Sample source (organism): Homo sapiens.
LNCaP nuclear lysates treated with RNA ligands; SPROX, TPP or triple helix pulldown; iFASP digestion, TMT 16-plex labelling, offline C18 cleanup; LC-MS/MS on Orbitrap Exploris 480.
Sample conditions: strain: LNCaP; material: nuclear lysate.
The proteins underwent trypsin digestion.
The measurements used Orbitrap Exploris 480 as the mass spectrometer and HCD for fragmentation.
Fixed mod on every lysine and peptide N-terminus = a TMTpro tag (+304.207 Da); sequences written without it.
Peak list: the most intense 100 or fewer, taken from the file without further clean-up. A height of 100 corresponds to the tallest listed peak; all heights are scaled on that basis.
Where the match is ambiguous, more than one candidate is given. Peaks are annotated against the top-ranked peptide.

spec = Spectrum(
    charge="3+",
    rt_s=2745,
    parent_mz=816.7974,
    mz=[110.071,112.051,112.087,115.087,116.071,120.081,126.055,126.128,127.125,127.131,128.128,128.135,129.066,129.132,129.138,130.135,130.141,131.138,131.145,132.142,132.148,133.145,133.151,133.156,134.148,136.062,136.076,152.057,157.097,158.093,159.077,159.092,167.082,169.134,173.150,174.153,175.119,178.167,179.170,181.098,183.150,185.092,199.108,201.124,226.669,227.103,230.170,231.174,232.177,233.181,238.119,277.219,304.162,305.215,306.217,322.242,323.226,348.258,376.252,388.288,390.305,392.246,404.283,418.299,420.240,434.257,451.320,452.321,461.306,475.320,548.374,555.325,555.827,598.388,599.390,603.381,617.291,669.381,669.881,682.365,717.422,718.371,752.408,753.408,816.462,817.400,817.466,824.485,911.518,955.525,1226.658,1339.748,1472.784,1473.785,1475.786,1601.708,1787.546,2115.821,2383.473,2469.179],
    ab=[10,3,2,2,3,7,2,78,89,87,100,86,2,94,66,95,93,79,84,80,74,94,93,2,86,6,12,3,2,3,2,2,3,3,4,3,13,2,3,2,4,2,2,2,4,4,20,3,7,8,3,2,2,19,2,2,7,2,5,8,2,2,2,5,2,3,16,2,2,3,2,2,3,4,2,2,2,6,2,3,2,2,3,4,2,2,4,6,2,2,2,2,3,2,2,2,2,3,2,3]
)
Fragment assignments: {"451.320": "y1", "598.388": "y2", "824.485": "y4", "911.518": "y5", "1226.658": "y8", "1339.748": "y9", "434.257": "b1", "555.325": "b5(2+)", "669.381": "b7(2+)", "120.081": "immonium F", "305.215": "intact tag", "126.128": "tag reporter", "127.125": "tag reporter", "127.131": "tag reporter", "128.128": "tag reporter", "128.135": "tag reporter", "129.132": "tag reporter", "129.138": "tag reporter", "130.135": "tag reporter", "130.141": "tag reporter", "131.138": "tag reporter", "131.145": "tag reporter", "132.142": "tag reporter", "132.148": "tag reporter", "133.145": "tag reporter", "133.151": "tag reporter", "133.156": "tag reporter", "134.148": "tag reporter", "306.217": "intact tag isotope", "452.321": "y1 isotope", "555.827": "b5(2+) isotope", "599.390": "y2 isotope", "669.881": "b7(2+) isotope"}
Best hit: EGAKDIDISSPEFK (confidence 99%)
Modified residues: only the fixed ones | Formula: C91[13C]21H181N19[15N]6O34 | Calculated monoisotopic mass: 2447.3729 Da | Intensity explained: 86% | Bonds covered: 8 of 13 | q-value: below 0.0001 | Protein match: Neuroblast differentiation-associated protein AHNAK (AHNAK, Q09666) | Protein positions: 168-181 | Precursor neutral mass: 2447.370 Da | Residues the ladder does not order: G2-D5, I8-S9, P11-E12